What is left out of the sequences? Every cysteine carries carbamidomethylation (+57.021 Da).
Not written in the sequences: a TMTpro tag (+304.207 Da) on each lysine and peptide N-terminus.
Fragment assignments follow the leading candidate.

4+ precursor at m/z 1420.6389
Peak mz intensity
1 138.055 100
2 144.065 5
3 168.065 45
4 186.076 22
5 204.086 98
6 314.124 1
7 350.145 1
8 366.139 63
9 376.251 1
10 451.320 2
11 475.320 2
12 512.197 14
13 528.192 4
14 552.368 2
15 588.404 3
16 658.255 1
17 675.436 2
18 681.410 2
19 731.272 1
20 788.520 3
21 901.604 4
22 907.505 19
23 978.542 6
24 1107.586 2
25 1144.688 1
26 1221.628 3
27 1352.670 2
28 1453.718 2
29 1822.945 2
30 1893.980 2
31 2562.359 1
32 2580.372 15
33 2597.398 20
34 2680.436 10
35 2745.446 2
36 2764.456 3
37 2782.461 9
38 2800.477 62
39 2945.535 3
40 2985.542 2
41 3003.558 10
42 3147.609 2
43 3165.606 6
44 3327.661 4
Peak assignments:
138.06,HexNAc fragment
144.07,HexNAc fragment
168.07,HexNAc-2H2O
186.08,HexNAc-H2O
204.09,HexNAc
366.14,HexHexNAc
376.25,b1
451.32,y1
475.32,b2
512.20,HexHexNAcFuc
528.19,Hex2HexNAc
552.37,y2
588.40,b3
675.44,b4
681.41,y3
788.52,b5
901.60,b6
907.51,y5
978.54,y6
1107.59,y7
1144.69,b8
1221.63,y8
1352.67,y9
1453.72,y10
2597.40,Y0
2800.48,Y1
3003.56,Y2
3165.61,Y3
3327.66,Y4
Sequence: AVISLLNETMNEAPEETK, glycosylated (about 3082 Da of glycan, composition uncertain)
Match confidence: 0.90
Measured neutral mass: 5678.526 Da

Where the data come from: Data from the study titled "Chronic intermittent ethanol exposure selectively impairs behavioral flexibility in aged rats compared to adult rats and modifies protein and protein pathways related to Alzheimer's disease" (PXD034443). Species sampled: Rattus norvegicus. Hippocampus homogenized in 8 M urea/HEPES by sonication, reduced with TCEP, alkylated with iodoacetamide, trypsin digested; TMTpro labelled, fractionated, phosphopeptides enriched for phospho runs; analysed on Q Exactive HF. Conditions of this sample: material: hippocampus; time: young adult (8 weeks old at start); tmt mix: ethanol gavage and water gavage rats; fraction: 23. The proteins underwent trypsin digestion. Note that the instrument was Q Exactive HF.